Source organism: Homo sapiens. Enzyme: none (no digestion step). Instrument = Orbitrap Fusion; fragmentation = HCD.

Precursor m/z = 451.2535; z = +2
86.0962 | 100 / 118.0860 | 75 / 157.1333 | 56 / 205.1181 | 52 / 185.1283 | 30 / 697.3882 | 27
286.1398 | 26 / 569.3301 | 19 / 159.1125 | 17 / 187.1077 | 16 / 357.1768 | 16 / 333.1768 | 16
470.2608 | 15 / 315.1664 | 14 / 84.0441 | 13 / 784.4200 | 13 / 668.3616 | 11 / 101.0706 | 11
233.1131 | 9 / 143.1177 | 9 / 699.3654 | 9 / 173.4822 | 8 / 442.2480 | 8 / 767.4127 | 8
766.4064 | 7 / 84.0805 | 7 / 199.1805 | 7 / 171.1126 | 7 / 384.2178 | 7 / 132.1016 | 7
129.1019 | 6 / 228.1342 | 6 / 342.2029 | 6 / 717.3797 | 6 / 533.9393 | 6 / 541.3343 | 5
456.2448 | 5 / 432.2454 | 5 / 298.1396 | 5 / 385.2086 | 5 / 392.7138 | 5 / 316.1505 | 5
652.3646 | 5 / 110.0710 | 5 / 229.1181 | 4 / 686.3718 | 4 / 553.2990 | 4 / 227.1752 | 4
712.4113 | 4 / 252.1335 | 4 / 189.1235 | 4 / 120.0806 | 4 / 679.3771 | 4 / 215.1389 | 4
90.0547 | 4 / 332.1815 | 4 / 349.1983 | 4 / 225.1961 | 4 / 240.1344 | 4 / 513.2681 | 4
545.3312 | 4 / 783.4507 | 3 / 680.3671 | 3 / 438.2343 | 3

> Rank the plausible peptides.
ALGDLVQSV
Probability correct: 99%

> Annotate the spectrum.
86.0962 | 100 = imm. L/I / 118.0860 | 75 = y1 / 157.1333 | 56 = a2 / 205.1181 | 52 = y2 / 185.1283 | 30 = b2 / 697.3882 | 27 = b7
286.1398 | 26 = int(LGD) / 569.3301 | 19 = b6 / 159.1125 | 17 = unknown / 187.1077 | 16 = y2-H2O / 357.1768 | 16 = b4 / 333.1768 | 16 = y3
470.2608 | 15 = b5 / 315.1664 | 14 = y3-H2O / 84.0441 | 13 = imm. Q-NH3 / 784.4200 | 13 = b8 / 668.3616 | 11 = unknown / 101.0706 | 11 = imm. Q
233.1131 | 9 = unknown / 143.1177 | 9 = int(LG-CO) / 699.3654 | 9 = y7-H2O / 173.4822 | 8 = unknown / 442.2480 | 8 = prec-H2O²⁺ / 767.4127 | 8 = unknown
766.4064 | 7 = b8-H2O / 84.0805 | 7 = unknown / 199.1805 | 7 = unknown / 171.1126 | 7 = int(LG) / 384.2178 | 7 = unknown / 132.1016 | 7 = unknown
129.1019 | 6 = unknown / 228.1342 | 6 = int(VQ) / 342.2029 | 6 = unknown / 717.3797 | 6 = y7 / 533.9393 | 6 = unknown / 541.3343 | 5 = a6
456.2448 | 5 = int(DLVQ) / 432.2454 | 5 = y4 / 298.1396 | 5 = unknown / 385.2086 | 5 = int(GDLV) / 392.7138 | 5 = unknown / 316.1505 | 5 = y3-NH3
652.3646 | 5 = unknown / 110.0710 | 5 = unknown / 229.1181 | 4 = int(DL) / 686.3718 | 4 = unknown / 553.2990 | 4 = unknown / 227.1752 | 4 = unknown
712.4113 | 4 = unknown / 252.1335 | 4 = unknown / 189.1235 | 4 = unknown / 120.0806 | 4 = unknown / 679.3771 | 4 = b7-H2O / 215.1389 | 4 = unknown
90.0547 | 4 = unknown / 332.1815 | 4 = unknown / 349.1983 | 4 = unknown / 225.1961 | 4 = unknown / 240.1344 | 4 = unknown / 513.2681 | 4 = unknown
545.3312 | 4 = y5 / 783.4507 | 3 = unknown / 680.3671 | 3 = b7-NH3 / 438.2343 | 3 = unknown

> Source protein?
Probable proton-coupled zinc antiporter SLC30A4 (SLC30A4, O14863), residues 278 to 286.

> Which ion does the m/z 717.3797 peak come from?
m/z 717.3797 represents y7, namely the last 7 residues (GDLVQSV), charge 1+.